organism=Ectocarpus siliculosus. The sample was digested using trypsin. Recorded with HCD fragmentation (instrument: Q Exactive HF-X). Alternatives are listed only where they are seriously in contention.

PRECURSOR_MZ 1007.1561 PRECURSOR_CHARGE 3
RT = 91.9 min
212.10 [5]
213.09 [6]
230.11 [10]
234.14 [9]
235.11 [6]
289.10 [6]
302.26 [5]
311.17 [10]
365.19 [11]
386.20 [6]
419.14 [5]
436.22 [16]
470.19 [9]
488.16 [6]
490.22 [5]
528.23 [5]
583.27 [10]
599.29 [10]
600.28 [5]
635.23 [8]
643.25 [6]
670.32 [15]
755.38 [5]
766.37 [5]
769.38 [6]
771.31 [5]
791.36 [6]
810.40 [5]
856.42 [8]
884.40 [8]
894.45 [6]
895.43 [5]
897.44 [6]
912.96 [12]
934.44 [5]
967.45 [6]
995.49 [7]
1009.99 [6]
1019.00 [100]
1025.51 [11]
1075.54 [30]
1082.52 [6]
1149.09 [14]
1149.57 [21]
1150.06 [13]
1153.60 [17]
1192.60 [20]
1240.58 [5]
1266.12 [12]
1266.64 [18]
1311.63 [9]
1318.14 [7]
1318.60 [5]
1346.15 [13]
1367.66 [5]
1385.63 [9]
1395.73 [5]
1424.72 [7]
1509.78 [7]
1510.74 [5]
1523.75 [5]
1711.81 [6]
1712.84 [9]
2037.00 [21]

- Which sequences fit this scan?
  VTQGCFSFLPDLSDDQIKQQVAYAMSK (prob. 0.99)

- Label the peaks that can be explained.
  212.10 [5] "int TQ-H2O"
213.09 [6] "int PD"
230.11 [10] "int TQ"
234.14 [9] "y_2"
235.11 [6] "int FS"
289.10 [6] "int QGC"
302.26 [5] "n/a"
311.17 [10] "b_3-H2O"
365.19 [11] "y_3"
386.20 [6] "b_4"
419.14 [5] "n/a"
436.22 [16] "y_4"
470.19 [9] "n/a"
488.16 [6] "n/a"
490.22 [5] "n/a"
528.23 [5] "int PDLSD"
583.27 [10] "n/a"
599.29 [10] "y_5"
600.28 [5] "n/a"
635.23 [8] "n/a"
643.25 [6] "int PDLSDD"
670.32 [15] "y_6"
755.38 [5] "n/a"
766.37 [5] "n/a"
769.38 [6] "y_7"
771.31 [5] "n/a"
791.36 [6] "n/a"
810.40 [5] "n/a"
856.42 [8] "y_15++"
884.40 [8] "n/a"
894.45 [6] "n/a"
895.43 [5] "n/a"
897.44 [6] "y_8"
912.96 [12] "y_16++"
934.44 [5] "n/a"
967.45 [6] "n/a"
995.49 [7] "n/a"
1009.99 [6] "y_18-H2O++"
1019.00 [100] "y_18++"
1025.51 [11] "y_9"
1075.54 [30] "y_19++"
1082.52 [6] "n/a"
1149.09 [14] "n/a"
1149.57 [21] "n/a"
1150.06 [13] "n/a"
1153.60 [17] "y_10"
1192.60 [20] "y_21++"
1240.58 [5] "n/a"
1266.12 [12] "y_22++"
1266.64 [18] "n/a"
1311.63 [9] "n/a"
1318.14 [7] "n/a"
1318.60 [5] "n/a"
1346.15 [13] "y_24++"
1367.66 [5] "n/a"
1385.63 [9] "n/a"
1395.73 [5] "n/a"
1424.72 [7] "n/a"
1509.78 [7] "y_13"
1510.74 [5] "n/a"
1523.75 [5] "n/a"
1711.81 [6] "y_15"
1712.84 [9] "n/a"
2037.00 [21] "y_18"

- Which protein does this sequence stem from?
  Multifunctional fusion protein (rbcS, D1J7D7), residues 3 to 29.